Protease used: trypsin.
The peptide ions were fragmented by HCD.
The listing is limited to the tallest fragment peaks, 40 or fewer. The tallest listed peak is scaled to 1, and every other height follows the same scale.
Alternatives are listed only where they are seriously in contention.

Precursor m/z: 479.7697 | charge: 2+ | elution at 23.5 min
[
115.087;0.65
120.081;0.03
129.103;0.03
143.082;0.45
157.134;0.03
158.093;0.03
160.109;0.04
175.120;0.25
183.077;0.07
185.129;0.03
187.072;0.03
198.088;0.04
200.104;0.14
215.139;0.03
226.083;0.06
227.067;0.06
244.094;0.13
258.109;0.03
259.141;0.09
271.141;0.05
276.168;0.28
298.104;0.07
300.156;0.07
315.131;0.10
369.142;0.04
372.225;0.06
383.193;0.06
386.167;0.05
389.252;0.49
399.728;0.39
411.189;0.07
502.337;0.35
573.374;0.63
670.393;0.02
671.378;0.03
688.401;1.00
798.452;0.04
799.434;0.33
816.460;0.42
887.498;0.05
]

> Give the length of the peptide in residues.
A total of 9 residues.

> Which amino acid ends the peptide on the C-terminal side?
R (arginine).

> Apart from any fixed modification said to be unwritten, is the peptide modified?
No, none.

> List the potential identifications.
{"AAQDALLTR": "very high, 99%"}

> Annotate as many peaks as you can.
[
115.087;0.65 a2
120.081;0.03 none
129.103;0.03 none
143.082;0.45 b2
157.134;0.03 int AL-CO
158.093;0.03 y1-NH3
160.109;0.04 none
175.120;0.25 y1
183.077;0.07 none
185.129;0.03 int AL
187.072;0.03 int DA
198.088;0.04 none
200.104;0.14 int AQ
215.139;0.03 int LT
226.083;0.06 none
227.067;0.06 none
244.094;0.13 int QD
258.109;0.03 none
259.141;0.09 y2-NH3
271.141;0.05 b3
276.168;0.28 y2
298.104;0.07 none
300.156;0.07 int DAL
315.131;0.10 int AQD
369.142;0.04 b4-NH3
372.225;0.06 y3-NH3
383.193;0.06 none
386.167;0.05 b4
389.252;0.49 y3
399.728;0.39 y7-H2O++
411.189;0.07 none
502.337;0.35 y4
573.374;0.63 y5
670.393;0.02 y6-H2O
671.378;0.03 y6-NH3
688.401;1.00 y6
798.452;0.04 y7-H2O
799.434;0.33 y7-NH3
816.460;0.42 y7
887.498;0.05 y8
]

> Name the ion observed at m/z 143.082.
m/z 143.082, ion b2, the first 2 residues (AA), charge 1+.